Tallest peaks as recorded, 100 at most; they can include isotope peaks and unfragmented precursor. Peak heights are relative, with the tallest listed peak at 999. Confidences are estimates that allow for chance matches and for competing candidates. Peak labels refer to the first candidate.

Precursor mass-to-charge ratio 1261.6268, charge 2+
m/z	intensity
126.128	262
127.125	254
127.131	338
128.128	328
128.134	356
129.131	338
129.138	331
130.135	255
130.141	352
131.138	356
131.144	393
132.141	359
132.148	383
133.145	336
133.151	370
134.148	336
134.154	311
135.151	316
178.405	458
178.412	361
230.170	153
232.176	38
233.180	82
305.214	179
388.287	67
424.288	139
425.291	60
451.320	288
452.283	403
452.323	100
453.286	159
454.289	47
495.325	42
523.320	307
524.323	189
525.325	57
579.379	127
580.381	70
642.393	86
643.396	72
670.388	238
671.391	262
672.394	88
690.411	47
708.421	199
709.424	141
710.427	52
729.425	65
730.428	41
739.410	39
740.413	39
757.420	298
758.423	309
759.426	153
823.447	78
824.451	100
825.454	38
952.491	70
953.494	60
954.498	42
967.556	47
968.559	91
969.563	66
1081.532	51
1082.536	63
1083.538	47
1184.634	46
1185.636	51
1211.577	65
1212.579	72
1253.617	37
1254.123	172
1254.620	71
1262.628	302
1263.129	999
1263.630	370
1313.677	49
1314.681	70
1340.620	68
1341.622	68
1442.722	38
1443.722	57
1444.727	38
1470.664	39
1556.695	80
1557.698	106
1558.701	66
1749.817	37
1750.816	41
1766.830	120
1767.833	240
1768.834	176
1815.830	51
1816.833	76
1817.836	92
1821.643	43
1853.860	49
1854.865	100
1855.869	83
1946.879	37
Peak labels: 451.320 = y1; 579.379 = y2; 708.421 = y3; 823.447 = y4; 952.491 = y5; 1081.532 = y6; 452.283 = b1; 523.320 = b2; 670.388 = b3; 757.420 = b4; 967.556 = b6; 690.411 = y3-H2O; 739.410 = b4-H2O; 424.288 = a1; 495.325 = a2; 642.393 = a3; 729.425 = a4; 305.214 = intact tag; 126.128 = reporter; 127.125 = reporter; 127.131 = reporter; 128.128 = reporter; 128.134 = reporter; 129.131 = reporter; 129.138 = reporter; 130.135 = reporter; 130.141 = reporter; 131.138 = reporter; 131.144 = reporter; 132.141 = reporter; 132.148 = reporter; 133.145 = reporter; 133.151 = reporter; 134.148 = reporter; 134.154 = reporter; 135.151 = reporter; 425.291 = a1 isotope; 452.323 = y1 isotope; 453.286 = b1 isotope; 454.289 = b1 2nd isotope; 524.323 = b2 isotope; 525.325 = b2 2nd isotope; 580.381 = y2 isotope; 643.396 = a3 isotope; 709.424 = y3 isotope; 710.427 = y3 2nd isotope; 730.428 = a4 isotope; 953.494 = y5 isotope; 954.498 = y5 2nd isotope; 1082.536 = y6 isotope; 1083.538 = y6 2nd isotope
Ranking:
  [TMTpro]-FAFSPLSEEEEEDEQK[TMTpro] 99%
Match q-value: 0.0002
From protein: Transmembrane protein 87A (TMEM87A, Q8NBN3)
Position in protein: 469-484

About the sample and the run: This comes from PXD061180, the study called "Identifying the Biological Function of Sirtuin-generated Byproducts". The sample under study is from Homo sapiens. HCT116 NP-40 lysates treated 30 min with 1 mM metabolite or water, heated 48-58 °C, soluble fraction pooled, SP3 trypsin/LysC digestion, TMTpro labelling, basic RP fractionation (12 fractions), nanoLC-MS/MS on Orbitrap Fusion Lumos, HCD MS2. Sample details: strain: HCT116; material: cell lysate; extract: soluble fraction after 48-58 °C heat gradient; multiplexed treatments: water control, O-acetyl-ADP-ribose, ADP-ribose, nicotinamide, NAD, AMP (1 mM each). Peptides were produced with trypsin as the protease. The instrument was Orbitrap Fusion Lumos, and the fragmentation method was HCD.